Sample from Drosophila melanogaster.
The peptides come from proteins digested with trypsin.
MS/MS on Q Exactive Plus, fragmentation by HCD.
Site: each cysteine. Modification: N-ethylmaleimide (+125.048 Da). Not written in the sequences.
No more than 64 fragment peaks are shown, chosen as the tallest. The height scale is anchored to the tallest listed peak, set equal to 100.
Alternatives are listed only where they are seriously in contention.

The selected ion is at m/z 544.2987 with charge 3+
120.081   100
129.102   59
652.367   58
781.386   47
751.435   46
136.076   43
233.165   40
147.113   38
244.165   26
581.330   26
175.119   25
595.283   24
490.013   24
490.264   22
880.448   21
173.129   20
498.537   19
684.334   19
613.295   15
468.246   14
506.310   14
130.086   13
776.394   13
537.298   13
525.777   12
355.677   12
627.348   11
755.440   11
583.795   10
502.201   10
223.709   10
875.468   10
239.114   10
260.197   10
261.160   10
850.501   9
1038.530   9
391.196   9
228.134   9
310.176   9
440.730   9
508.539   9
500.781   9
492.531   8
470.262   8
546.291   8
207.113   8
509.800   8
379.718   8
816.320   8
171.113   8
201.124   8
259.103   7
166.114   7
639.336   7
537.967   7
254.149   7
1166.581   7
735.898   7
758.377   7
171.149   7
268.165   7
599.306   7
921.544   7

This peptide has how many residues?
16 residues long.

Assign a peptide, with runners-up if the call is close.
HTISSSPAVVAISAYK
Match confidence: 99%
Other candidates: nothing close

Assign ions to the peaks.
129.102	y1-H2O
130.086	y1-NH3
136.076	imm Y
147.113	y1
171.113	int. AV
173.129	int. IS-CO
201.124	int. IS
239.114	b2
268.165	int. PAV
310.176	y2
355.677	b7 2+
391.196	b8 2+
440.730	b9 2+
468.246	y4
490.264	b10 2+
509.800	y10 2+
525.777	b11 2+
581.330	y5
595.283	b6-H2O
613.295	b6
652.367	y6
751.435	y7
781.386	b8
850.501	y8
880.448	b9
921.544	y9